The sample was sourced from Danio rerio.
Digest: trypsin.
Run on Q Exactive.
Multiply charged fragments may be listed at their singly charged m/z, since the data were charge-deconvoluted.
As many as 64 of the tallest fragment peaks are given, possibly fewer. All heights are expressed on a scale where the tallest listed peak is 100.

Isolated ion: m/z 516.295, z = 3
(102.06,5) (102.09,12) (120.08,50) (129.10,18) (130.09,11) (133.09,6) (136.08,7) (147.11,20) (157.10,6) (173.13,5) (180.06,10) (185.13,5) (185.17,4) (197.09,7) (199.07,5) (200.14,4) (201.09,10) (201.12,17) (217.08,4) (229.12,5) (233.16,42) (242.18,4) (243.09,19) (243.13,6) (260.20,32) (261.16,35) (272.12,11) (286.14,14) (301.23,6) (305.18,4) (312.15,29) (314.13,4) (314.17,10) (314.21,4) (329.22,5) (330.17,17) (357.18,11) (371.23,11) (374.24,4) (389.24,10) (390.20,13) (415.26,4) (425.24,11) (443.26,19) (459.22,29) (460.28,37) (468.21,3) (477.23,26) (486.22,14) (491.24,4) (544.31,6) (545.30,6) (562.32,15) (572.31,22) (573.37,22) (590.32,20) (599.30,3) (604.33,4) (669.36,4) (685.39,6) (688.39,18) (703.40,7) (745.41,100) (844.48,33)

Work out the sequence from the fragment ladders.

A neutral mass of 1545.863 Da follows from the precursor at m/z 516.295 with charge 3+.

Start at 19.018 (water plus a proton) and follow the y series from the C-terminus:
y1 147.11: +128.09 = K
y2 260.20: +113.09 = L/I
y3 389.24: +129.04 = E
y4 460.28: +71.04 = A
y6 688.39: +228.11 = possibly D + L/I, or E + V, or M + P
y7 745.41: +57.02 = G
y8 844.48: +99.07 = V
MH+ - last y ion: 702.39 = a gap that this step does not resolve

Start at 1.007 (a proton) and follow the b series from the N-terminus:
b2 261.16: +260.15 = possibly F + L/I
b3 390.20: +129.04 = E
b4 477.23: +87.03 = S
b5 590.32: +113.09 = L/I
b6 703.40: +113.08 = L/I

Combined: (260.15 Da)ESLLVG(228.11 Da)AELK. These steps give only the mass of each gap. L is written for L/I.

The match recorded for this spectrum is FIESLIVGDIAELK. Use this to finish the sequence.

- FI: calculated 260.152, observed 260.15
- DI: calculated 228.111, observed 228.11
Its calculated mass is 1545.865 Da, and the precursor gives 1545.863.

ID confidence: 99%
Fragment matches: 745.41 is y7, 120.08 is imm. F, 233.16 is a2, 460.28 is y4, 261.16 is b2, 844.48 is y8, 260.20 is y2, 459.22 is b4-H2O, 477.23 is b4, 572.31 is b5-H2O, 147.11 is y1, 590.32 is b5, 129.10 is y1-H2O, 688.39 is y6, 201.12 is int SL, 562.32 is a5, 286.14 is int GDI, 390.20 is b3, 371.23 is y3-H2O, 357.18 is int GDIA, 130.09 is y1-NH3, 272.12 is int VGD, 389.24 is y3, 314.17 is int IAE, 201.09 is int AE, 703.40 is b6, 157.10 is int VG, 243.13 is int IE, 685.39 is b6-H2O, 173.13 is int SL-CO, 229.12 is int DI, 102.06 is imm. E, 185.13 is int IA, 199.07 is int ES-H2O, 242.18 is y2-H2O, 314.21 is int SLI, 217.08 is int ES